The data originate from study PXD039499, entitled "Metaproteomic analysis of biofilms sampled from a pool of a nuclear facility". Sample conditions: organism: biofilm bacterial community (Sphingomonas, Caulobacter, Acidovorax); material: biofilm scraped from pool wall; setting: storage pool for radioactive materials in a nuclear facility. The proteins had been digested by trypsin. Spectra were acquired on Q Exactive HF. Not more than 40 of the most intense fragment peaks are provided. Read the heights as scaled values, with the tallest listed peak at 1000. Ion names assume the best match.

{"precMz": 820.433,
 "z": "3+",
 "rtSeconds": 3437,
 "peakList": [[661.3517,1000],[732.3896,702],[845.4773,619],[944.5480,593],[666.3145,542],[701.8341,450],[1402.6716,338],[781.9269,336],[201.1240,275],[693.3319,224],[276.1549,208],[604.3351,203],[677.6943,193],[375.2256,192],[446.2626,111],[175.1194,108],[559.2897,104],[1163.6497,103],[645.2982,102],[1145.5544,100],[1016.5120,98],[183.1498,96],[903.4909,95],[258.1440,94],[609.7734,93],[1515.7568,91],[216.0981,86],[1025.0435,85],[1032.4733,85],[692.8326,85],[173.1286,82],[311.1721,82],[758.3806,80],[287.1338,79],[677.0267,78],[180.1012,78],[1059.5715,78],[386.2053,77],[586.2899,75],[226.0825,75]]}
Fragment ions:
mz,ion
173.1286,internal SL-CO
201.1240,internal SL
216.0981,internal AGS
258.1440,y2-H2O
276.1549,y2
287.1338,internal AGSA
375.2256,y3
446.2626,y4
604.3351,y6
661.3517,y7
666.3145,b12++
692.8326,b13-H2O++
693.3319,b13-NH3++
701.8341,b13++
732.3896,y8
758.3806,b14++
845.4773,y9
944.5480,y10
1032.4733,b9
1145.5544,b10
1402.6716,b13
1515.7568,b14
Match: LNELRGDM(ox)SLADAIVLAGSAAVEK
Certainty: 99%
Other contenders: -
Elemental formula: C104H179N29O37S
Share of listed intensity explained: 76%
Backbone bonds with an ion: 12 of 23
Neutral mass: 2458.277 Da